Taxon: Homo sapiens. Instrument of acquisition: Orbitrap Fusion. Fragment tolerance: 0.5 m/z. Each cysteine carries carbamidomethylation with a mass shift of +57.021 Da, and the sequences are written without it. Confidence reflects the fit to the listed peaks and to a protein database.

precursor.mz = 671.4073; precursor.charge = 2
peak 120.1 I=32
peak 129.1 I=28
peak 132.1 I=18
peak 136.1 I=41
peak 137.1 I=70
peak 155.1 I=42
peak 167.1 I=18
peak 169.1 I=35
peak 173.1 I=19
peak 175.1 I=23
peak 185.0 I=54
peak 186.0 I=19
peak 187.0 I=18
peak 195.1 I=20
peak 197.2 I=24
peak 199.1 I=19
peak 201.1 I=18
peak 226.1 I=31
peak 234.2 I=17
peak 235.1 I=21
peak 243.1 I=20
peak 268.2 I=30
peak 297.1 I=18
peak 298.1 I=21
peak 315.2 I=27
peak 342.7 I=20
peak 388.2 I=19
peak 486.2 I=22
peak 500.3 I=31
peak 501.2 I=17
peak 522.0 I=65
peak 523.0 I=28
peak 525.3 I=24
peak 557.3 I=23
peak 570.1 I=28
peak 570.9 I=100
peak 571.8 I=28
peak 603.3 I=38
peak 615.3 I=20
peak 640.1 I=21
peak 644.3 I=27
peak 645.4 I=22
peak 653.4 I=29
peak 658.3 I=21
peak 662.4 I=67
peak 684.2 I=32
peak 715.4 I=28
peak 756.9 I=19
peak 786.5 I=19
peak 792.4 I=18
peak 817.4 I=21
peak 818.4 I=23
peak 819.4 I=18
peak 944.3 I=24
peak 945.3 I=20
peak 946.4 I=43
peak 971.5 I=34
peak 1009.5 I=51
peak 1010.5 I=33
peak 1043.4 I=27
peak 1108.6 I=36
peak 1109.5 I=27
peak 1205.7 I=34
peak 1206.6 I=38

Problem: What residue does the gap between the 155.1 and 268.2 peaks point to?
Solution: Peak-to-peak difference 113.1; matches leucine or isoleucine (L/I), residue mass 113.1.

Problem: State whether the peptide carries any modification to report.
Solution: Yes. Present: a heavy SILAC label on K1 and a heavy SILAC label on K12.

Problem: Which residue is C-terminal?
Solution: It is lysine (K).

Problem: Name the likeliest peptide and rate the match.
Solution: {"K[Label:13C(6)15N(2)]PVGSLNIEQLK[Label:13C(6)15N(2)]": "99%"}

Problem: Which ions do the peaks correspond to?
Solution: y1 +K[Label:13C(6)15N(2)] = 155.1, y2 +L = 268.2, y4 +EQ = 525.3, y9 = 1009.5, y10 +V = 1108.6, y11 +P = 1205.7, y11++ = 603.3, b2 +K[Label:13C(6)15N(2)]P = 234.2, b8 = 817.4, b9 +E = 946.4, y1-H2O = 137.1, b3-H2O = 315.2, p-H2O++ = 662.4, y9 iso1 = 1010.5, y10 iso1 = 1109.5

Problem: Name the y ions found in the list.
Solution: y1, y2, y4, y9, y10 and y11.

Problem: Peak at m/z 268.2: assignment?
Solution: m/z 268.2 = y2; the last 2 residues (LK), charge 1+.

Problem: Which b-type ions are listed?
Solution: b2, b8 and b9.

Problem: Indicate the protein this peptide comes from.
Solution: Cytoskeleton-associated protein 2-like (CKAP2L, Q8IYA6), residues 137 to 148.